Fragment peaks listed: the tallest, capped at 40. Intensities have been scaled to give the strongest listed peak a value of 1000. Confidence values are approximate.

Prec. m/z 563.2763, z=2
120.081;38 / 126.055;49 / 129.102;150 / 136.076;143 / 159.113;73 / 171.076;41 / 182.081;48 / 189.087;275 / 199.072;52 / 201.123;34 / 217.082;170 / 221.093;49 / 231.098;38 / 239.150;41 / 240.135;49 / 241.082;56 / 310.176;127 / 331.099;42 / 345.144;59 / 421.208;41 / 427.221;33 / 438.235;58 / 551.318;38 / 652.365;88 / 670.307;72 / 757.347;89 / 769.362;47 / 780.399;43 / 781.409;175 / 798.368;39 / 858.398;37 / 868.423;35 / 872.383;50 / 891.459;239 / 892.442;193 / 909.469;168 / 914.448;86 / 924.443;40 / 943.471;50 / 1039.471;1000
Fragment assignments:
y(1): 182.081
y(2): 310.176
y(3): 438.235
y(4): 551.318
y(5): 652.365
y(6): 781.409
y(7): 909.469
b(2): 217.082
b(3): 345.144
y(3)-17: 421.208
y(7)-18: 891.459
y(7)-17: 892.442
b(2)-18: 199.072
b(6)-18: 670.307
b(7)-18: 798.368
a(2): 189.087
int(ET): 231.098
imm(Y): 136.076
Peptide: SEQETLQKY
Probability correct: 0.99
PTMs: none; Chemical formula: C48H76N12O19; Monoisotopic mass: 1124.5350 Da; Error: +2.7 ppm; Explained intensity: 49%; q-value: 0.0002; Organism: Homo sapiens

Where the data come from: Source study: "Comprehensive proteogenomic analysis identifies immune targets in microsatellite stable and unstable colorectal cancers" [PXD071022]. The sample was prepared from Homo sapiens. Experimental condition: material: primary tumor tissue (large intestine); clinical group: colorectal adenocarcinoma; extract: HLA class I peptides (W6/32 immunoprecipitation). Data were acquired on peptides that had not been treated with a protease. Instrument | Orbitrap Ascend.